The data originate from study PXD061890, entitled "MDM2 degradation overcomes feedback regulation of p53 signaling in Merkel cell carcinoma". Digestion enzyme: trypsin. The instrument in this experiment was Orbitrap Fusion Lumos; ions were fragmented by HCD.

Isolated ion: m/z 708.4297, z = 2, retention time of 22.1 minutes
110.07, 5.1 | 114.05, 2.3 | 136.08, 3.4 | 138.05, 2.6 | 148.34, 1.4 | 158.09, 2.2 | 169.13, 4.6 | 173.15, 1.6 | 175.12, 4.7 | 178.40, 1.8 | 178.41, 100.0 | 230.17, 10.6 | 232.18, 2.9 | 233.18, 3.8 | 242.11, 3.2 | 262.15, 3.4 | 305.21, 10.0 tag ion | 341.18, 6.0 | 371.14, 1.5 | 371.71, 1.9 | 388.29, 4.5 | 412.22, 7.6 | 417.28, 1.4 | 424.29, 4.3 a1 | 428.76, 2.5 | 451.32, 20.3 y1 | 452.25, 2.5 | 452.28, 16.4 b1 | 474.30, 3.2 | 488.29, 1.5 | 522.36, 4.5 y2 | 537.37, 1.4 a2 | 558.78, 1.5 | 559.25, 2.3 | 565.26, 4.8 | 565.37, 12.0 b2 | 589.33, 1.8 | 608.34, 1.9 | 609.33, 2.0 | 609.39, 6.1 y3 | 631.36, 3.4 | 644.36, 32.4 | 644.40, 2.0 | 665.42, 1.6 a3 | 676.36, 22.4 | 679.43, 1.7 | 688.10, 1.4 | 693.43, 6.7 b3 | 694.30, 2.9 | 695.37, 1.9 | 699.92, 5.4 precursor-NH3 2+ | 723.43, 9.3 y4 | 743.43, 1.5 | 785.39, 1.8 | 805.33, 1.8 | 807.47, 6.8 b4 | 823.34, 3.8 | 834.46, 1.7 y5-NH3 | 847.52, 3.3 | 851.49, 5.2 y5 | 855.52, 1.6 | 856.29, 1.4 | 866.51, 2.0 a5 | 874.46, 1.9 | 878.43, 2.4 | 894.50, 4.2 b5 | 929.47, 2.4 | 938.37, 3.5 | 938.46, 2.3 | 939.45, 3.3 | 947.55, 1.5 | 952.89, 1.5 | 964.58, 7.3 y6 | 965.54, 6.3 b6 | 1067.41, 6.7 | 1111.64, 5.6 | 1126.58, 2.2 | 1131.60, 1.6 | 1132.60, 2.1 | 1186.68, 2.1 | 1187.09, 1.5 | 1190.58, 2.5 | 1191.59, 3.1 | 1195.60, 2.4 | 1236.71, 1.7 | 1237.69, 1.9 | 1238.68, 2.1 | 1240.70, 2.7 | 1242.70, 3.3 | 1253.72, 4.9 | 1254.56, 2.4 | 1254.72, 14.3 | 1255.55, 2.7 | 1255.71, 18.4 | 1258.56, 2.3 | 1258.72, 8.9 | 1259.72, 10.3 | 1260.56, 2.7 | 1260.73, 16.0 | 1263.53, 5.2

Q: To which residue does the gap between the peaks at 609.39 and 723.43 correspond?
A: They sit 114.04 apart, and that matches asparagine (N) (residue mass 114.04).

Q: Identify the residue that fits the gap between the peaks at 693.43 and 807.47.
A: It works out to 114.04, which fits asparagine (N) (residue mass 114.04).

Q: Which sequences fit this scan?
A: (+304.21)-FLQNSAK(+304.21)
Chance of being right: 0.99

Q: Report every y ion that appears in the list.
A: y1, y2, y3, y4, y5 and y6.